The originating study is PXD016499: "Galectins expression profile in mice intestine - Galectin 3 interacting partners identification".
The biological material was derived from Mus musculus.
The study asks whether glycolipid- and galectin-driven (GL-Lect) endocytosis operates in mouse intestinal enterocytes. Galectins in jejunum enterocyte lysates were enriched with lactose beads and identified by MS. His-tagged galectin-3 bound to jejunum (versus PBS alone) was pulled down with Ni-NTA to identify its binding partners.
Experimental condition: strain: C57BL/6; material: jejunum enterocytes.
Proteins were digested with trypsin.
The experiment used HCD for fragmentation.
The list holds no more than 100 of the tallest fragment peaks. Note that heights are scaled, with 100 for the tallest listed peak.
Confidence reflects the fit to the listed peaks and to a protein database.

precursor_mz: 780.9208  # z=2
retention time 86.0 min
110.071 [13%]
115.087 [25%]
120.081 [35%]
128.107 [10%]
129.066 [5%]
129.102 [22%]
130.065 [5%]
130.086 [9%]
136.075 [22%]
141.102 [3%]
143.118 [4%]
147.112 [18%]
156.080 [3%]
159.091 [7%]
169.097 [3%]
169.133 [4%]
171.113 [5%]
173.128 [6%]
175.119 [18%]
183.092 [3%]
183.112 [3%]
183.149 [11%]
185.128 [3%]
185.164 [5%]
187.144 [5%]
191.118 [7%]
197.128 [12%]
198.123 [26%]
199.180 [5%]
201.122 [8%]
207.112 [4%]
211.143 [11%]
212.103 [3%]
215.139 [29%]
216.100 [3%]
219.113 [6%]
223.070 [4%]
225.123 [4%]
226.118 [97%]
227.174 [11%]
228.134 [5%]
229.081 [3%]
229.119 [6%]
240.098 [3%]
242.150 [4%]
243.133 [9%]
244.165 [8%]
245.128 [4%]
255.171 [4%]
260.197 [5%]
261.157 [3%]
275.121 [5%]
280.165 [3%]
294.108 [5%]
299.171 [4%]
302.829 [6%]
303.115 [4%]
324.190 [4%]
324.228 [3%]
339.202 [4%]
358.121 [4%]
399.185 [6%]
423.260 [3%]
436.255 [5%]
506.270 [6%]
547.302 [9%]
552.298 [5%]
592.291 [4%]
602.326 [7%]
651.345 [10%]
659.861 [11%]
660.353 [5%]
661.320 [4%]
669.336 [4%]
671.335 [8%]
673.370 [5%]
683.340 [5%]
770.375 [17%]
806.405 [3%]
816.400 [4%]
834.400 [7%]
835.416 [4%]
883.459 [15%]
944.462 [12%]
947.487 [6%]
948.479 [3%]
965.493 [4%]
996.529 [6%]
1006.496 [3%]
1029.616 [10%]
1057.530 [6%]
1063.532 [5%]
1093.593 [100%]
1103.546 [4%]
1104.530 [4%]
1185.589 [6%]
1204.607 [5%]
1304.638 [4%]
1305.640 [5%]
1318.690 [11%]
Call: ELPQPLLSMEYLK, 99%
Formula: C72H117N15O21S | Precursor error: +0.1 ppm | Intensity explained: 36% | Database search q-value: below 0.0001 | Protein's organism: Mus musculus | Measured neutral mass: 1559.827 Da | Stretches of unproven order: E1-L2, P3-Q4
Assigned peaks: {"129.102": "y1-18", "130.086": "y1-17", "136.075": "immonium Y", "147.112": "y1", "215.139": "a2", "225.123": "b2-18", "243.133": "b2", "260.197": "y2", "324.228": "PLL internal", "339.202": "LPQ internal", "423.260": "y3", "436.255": "LPQP internal", "547.302": "y9(2+)", "552.298": "y4", "602.326": "y10-18(2+)", "651.345": "y11-17(2+)", "659.861": "y11(2+)", "683.340": "y5", "770.375": "y6", "883.459": "y7", "996.529": "y8", "1093.593": "y9", "1204.607": "y10-17", "1318.690": "y11"}